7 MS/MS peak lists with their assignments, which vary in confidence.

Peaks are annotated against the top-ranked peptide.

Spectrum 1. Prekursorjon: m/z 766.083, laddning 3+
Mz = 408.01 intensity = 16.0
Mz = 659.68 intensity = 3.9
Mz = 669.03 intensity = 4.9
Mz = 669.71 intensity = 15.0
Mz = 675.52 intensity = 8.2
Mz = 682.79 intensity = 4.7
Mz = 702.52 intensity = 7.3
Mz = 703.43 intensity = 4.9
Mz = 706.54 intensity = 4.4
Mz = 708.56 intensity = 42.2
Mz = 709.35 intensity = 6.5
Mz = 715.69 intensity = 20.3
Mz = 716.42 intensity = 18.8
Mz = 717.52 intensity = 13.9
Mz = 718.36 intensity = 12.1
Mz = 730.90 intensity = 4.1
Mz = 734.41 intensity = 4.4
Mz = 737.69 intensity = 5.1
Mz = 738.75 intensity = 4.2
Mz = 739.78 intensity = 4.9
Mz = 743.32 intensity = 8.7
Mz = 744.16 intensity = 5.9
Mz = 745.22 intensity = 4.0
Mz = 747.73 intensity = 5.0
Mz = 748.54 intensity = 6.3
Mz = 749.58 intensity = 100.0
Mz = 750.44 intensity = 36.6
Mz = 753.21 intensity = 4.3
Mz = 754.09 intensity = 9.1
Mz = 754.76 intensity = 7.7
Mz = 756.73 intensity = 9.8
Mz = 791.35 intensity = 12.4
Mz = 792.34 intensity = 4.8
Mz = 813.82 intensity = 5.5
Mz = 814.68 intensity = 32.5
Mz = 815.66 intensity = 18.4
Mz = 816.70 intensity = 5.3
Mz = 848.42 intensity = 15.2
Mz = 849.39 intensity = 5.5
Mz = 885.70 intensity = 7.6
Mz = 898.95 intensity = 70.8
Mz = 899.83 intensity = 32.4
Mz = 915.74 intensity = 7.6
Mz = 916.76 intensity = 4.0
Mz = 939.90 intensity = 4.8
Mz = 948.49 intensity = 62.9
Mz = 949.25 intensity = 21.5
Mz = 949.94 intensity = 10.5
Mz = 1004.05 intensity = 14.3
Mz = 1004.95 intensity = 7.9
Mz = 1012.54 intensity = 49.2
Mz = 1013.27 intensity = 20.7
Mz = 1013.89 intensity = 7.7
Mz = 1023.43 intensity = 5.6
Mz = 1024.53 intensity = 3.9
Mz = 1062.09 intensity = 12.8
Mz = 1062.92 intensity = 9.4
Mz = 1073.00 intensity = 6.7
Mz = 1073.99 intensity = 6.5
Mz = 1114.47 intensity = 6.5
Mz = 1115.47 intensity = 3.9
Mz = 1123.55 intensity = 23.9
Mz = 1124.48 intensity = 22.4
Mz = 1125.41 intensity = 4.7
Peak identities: y_11++ 669.03; y_15++ 898.95; y_16++ +V 948.49; y_17++ +Q 1012.54; y_17+++ 675.52; y_18++ +V 1062.09; y_18+++ 708.56; b_14++ or y_13++ 791.35; y_14++ or b_15++ 848.42
ID: TAVQVTN[Deamidated]FPHPYPQLVNLQK picked at isotope +1
ID confidence: 20%
Also possible: TAVQVTNFPHPYPQLVN[Deamidated]LQK picked at isotope +1 (prob. 10%)

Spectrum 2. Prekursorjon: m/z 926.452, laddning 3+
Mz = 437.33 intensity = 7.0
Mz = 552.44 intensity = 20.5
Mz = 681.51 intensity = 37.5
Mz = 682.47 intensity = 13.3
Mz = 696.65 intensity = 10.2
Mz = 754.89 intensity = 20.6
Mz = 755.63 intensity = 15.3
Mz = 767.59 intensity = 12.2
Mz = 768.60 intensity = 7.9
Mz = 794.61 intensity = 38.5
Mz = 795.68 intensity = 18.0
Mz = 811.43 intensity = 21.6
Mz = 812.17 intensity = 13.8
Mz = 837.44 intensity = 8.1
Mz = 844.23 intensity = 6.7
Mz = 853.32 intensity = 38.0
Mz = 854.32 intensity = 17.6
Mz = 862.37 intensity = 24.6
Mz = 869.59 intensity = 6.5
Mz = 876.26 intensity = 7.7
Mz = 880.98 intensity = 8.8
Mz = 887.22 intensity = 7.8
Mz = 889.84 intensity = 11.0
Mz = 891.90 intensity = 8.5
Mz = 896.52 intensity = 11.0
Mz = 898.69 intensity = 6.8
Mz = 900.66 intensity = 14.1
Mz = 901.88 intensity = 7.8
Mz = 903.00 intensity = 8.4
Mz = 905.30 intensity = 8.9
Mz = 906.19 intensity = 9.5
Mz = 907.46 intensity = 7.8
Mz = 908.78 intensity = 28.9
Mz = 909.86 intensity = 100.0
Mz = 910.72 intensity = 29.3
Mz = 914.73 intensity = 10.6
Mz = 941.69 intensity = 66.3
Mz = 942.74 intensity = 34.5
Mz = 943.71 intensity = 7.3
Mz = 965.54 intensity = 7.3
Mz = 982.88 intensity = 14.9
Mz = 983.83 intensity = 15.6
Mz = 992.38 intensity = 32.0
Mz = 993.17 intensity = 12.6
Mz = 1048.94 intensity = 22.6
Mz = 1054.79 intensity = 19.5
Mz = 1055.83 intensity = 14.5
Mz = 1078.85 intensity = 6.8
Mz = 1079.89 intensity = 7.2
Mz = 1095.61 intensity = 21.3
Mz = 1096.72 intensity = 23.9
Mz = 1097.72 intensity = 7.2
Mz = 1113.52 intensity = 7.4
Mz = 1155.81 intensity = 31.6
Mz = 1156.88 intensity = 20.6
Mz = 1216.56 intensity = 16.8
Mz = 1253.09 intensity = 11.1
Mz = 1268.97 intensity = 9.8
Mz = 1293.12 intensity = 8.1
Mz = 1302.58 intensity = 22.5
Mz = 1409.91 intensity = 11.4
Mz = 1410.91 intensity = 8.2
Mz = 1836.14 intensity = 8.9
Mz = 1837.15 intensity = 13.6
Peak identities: y_3 +YVR 437.33; y_4 +D 552.44; y_5 +E 681.51; y_6 +I 794.61; y_7 +F 941.69; y_8 +I 1054.79; y_9 +T 1155.81; y_10 +I 1268.97; b_6 767.59; b_9 +SQN 1096.72; b_12 +PSE 1409.91; b_13++ +V 754.89; b_14++ +I 811.43; b_15++ +T 862.37; b_16 +I 1836.14; b_17++ +F 992.38; b_18++ +I 1048.94; b_19++ +E 1113.52; b_8-NH3 965.54; b_12-H2O++ 696.65; b_15-H2O++ 853.32; b_16-H2O++ 909.86; y_5 13C 682.47; b_6 13C 768.60; y_6 13C 795.68; y_7 13C 942.74; y_8 13C 1055.83; b_9 13C 1097.72; y_9 13C 1156.88; b_12 13C 1410.91
ID: EIETFM[Oxidation]SQNPSEVITIFIEDYVR picked at isotope +1
ID confidence: 70%
Also possible: EIETFM[Oxidation]SQN[Deamidated]PSEVITIFIEDYVR (prob. 25%)
Either deamidation, or the instrument picked a heavier isotope.

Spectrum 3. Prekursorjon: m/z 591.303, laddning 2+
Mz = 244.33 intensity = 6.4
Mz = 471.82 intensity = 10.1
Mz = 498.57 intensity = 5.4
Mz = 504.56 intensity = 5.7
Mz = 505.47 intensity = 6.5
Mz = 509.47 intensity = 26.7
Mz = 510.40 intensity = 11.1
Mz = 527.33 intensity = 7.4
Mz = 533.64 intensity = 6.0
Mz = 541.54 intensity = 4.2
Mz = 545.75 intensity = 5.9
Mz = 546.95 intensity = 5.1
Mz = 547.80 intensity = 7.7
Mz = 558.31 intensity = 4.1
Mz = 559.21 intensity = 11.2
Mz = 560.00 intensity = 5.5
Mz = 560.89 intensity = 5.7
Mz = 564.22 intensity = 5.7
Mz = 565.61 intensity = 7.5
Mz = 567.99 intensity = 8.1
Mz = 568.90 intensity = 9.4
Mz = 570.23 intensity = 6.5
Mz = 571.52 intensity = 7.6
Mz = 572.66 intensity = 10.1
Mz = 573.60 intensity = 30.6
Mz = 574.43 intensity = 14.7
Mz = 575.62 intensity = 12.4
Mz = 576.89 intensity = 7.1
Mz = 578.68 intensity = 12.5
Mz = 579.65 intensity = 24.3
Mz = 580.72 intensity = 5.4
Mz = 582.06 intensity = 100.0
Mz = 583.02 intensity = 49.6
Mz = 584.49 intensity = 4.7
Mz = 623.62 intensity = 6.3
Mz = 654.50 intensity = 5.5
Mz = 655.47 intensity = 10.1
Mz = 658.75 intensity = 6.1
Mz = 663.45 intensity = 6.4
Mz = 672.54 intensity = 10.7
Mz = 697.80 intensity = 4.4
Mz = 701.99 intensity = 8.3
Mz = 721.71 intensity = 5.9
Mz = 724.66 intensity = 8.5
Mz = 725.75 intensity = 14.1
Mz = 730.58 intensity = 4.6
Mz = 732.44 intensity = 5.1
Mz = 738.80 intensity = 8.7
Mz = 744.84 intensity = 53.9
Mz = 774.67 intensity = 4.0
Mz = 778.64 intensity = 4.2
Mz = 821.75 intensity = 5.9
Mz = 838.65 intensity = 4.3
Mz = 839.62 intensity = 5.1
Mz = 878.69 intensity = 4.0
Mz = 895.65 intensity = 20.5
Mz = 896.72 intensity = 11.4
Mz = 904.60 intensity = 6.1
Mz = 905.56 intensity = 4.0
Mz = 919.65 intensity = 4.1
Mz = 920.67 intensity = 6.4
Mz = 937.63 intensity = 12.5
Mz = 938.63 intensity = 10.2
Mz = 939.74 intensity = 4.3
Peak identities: y_2 +PK 244.33; y_5 +PPA 509.47; y_6 +N 623.62; y_7 +T 724.66; y_8 +N 838.65; y_9 +G 895.65; b_7 672.54; b_10 +PPA 937.63; y_9-NH3 878.69; b_7-H2O 654.50; b_7-NH3 655.47; b_10-H2O 919.65; b_10-NH3 920.67; p-H2O++ 582.06; y_5 13C 510.40; y_9 13C 896.72
ID: DGLGNTNPPAPK picked at isotope +1
ID confidence: 99%
Also possible: n/a
Chemical formula: C50H81N15O18
Explained intensity: 35%
Bond coverage: 6 of 11
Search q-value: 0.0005
Order not fixed by the main ion series: D1-L3, P8-A10, P11-K12

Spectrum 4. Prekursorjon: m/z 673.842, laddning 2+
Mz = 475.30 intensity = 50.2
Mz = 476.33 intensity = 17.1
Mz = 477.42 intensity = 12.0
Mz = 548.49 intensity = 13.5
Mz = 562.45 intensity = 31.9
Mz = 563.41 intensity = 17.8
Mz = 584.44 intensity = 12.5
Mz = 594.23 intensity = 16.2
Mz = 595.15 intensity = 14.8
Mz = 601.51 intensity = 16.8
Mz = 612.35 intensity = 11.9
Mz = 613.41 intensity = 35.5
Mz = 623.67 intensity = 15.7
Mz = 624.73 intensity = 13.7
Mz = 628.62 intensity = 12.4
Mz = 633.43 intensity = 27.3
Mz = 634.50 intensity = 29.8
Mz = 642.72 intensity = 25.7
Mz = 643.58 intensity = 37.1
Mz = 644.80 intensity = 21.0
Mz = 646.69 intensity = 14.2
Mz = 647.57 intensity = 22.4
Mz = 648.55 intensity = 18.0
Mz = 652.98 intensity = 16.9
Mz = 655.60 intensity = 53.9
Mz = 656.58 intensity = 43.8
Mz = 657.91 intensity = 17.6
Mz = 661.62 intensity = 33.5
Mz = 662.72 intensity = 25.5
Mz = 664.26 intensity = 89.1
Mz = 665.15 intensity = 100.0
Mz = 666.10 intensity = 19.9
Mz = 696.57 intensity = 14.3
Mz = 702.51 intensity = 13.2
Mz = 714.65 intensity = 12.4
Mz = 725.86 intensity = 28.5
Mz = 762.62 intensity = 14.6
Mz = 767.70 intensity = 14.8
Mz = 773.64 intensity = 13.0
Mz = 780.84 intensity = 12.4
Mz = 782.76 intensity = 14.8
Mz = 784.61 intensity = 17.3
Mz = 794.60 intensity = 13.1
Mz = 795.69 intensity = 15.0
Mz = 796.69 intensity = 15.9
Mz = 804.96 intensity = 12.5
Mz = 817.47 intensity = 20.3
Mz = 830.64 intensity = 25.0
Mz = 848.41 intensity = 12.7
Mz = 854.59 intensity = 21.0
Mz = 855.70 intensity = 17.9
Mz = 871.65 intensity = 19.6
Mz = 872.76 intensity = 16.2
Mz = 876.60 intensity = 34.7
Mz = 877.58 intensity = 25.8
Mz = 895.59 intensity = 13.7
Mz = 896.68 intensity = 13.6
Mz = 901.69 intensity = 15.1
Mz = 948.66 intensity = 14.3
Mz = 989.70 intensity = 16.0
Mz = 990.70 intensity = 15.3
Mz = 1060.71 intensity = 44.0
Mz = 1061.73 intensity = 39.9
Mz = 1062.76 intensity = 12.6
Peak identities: y_5 475.30; y_6 +S 562.45; y_7 +A 633.43; y_8 +E 762.62; y_9 +N 876.60; y_10 +L 989.70; y_11 +A 1060.71; b_5 584.44; b_7 +EA 784.61; b_8 +S 871.65; b_8-NH3 854.59; p-H2O++ 664.26; y_5 13C 476.33
ID: VWALNEASPGSSK picked at isotope +1
ID confidence: 99%
Also possible: n/a
Chemical formula: C59H92N16O20
Explained intensity: 27%
Bond coverage: 7 of 12
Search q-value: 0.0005
Order not fixed by the main ion series: V1-W2, P9-K13

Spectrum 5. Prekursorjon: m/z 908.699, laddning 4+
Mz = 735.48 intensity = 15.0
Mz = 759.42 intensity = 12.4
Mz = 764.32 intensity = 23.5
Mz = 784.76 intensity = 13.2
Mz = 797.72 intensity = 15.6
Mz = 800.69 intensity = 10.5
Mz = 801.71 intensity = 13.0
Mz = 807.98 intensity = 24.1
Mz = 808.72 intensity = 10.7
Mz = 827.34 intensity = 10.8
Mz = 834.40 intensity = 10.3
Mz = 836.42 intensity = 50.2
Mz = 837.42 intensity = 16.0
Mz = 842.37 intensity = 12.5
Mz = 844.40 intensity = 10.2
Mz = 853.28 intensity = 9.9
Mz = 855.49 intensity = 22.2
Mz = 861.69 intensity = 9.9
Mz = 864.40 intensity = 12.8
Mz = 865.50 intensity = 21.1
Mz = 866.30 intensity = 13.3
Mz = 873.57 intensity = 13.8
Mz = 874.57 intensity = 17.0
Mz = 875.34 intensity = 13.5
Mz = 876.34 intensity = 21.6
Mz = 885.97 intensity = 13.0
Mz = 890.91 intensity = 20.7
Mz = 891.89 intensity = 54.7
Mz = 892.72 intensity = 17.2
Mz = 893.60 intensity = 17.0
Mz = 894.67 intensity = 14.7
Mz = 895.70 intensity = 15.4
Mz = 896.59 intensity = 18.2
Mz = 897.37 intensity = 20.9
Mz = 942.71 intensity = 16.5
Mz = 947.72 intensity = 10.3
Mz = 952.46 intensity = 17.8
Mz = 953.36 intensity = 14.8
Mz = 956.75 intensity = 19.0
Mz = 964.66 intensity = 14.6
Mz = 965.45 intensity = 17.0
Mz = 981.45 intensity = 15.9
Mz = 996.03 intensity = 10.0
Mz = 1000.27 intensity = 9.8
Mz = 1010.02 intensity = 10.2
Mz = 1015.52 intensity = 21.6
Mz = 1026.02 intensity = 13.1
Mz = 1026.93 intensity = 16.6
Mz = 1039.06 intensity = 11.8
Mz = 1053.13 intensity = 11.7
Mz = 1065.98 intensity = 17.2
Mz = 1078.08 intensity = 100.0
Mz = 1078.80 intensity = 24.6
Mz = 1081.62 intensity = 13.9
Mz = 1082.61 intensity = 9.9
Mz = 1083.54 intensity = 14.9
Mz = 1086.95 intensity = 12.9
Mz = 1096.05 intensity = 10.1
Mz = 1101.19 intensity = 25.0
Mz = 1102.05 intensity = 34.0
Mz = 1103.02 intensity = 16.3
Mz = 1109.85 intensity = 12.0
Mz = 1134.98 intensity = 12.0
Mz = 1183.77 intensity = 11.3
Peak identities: nothing assigned
ID: not identified

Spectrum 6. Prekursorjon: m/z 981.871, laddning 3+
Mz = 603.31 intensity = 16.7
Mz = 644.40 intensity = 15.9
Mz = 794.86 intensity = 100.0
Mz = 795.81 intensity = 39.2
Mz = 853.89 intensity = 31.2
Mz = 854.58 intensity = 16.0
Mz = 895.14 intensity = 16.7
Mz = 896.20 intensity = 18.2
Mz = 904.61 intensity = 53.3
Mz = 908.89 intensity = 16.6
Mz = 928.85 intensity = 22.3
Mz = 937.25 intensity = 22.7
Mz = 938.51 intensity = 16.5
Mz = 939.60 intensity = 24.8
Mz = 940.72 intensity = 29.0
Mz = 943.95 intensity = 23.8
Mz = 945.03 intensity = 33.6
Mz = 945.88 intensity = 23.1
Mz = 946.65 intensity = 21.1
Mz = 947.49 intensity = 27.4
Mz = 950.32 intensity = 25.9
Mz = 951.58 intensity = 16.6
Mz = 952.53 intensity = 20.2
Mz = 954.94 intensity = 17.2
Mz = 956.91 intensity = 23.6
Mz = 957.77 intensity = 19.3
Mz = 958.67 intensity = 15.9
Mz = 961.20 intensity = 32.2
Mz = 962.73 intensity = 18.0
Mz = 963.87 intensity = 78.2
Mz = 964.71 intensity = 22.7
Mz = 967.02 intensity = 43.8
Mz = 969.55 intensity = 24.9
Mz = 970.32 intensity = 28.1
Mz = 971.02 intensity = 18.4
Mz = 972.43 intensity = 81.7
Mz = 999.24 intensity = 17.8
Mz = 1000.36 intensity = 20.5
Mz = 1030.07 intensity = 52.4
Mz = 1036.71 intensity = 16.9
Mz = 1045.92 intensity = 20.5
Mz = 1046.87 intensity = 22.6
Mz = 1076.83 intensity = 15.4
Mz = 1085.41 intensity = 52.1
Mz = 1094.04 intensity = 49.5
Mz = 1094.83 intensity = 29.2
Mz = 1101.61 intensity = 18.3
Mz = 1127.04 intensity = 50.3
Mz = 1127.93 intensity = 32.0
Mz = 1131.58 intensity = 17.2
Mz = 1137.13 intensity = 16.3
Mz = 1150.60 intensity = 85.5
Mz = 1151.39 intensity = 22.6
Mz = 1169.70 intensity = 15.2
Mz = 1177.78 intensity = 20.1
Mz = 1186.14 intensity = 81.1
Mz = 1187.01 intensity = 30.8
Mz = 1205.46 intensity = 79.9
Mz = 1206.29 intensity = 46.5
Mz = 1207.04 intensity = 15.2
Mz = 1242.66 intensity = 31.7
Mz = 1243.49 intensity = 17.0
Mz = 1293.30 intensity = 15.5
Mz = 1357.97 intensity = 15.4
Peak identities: nothing assigned
ID: not identified

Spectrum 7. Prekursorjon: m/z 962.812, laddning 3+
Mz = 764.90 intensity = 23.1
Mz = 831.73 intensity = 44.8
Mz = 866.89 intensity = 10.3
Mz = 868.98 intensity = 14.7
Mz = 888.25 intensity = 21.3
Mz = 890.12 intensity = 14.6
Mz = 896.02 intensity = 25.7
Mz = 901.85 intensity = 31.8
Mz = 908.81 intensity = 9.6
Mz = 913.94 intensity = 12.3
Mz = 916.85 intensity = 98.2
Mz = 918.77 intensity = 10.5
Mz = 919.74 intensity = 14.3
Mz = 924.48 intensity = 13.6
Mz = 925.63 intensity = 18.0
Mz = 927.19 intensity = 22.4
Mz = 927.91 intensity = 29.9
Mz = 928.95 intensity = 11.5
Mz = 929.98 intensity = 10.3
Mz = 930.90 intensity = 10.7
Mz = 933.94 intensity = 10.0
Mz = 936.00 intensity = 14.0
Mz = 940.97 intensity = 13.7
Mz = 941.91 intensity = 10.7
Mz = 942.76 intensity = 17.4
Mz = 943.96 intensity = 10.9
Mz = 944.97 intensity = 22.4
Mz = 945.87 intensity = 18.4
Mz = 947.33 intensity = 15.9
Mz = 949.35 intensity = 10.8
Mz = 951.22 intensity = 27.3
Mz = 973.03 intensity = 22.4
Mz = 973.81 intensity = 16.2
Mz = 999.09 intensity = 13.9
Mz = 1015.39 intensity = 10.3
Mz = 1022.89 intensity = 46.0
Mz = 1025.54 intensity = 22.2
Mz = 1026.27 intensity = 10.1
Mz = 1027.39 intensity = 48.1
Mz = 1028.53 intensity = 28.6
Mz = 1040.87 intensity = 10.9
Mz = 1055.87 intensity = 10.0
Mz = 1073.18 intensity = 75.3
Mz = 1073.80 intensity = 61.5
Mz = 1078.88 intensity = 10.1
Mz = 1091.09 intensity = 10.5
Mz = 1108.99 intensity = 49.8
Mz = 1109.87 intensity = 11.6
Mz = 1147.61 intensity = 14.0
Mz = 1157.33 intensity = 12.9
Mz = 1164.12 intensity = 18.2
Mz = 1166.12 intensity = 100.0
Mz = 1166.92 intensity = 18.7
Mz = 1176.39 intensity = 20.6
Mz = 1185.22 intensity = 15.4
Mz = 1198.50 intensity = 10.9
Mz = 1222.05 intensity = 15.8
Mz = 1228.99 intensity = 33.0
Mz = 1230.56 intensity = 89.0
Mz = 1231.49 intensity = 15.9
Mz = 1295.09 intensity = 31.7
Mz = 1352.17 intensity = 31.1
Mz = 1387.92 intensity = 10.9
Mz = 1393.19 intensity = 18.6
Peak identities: y_15++ 831.73; y_16++ +I 888.25; y_17++ +G 916.85; y_18++ +L 973.03; y_19++ +V 1022.89; y_20++ +T 1073.18; y_21++ +A 1108.99; y_23++ +EN 1230.56; y_24++ +E 1295.09; b_9-H2O 924.48; y_25+++ or y_7 901.85
ID: IANEENATVLGIGADALM[Oxidation]DAHELDFLK
ID confidence: 90%
Also possible: n/a
Chemical formula: C125H200N32O44S
Explained intensity: 34%
Bond coverage: 9 of 26
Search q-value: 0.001
Order not fixed by the main ion series: I1-N3, E5-N6, G13-K27

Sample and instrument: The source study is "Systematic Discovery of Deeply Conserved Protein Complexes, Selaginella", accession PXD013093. Sample species: Selaginella moellendorffii. Digestion: trypsin. The mass spectrometer used for acquisition was Orbitrap Fusion Lumos. Expect fragment mass errors of up to 0.5 m/z.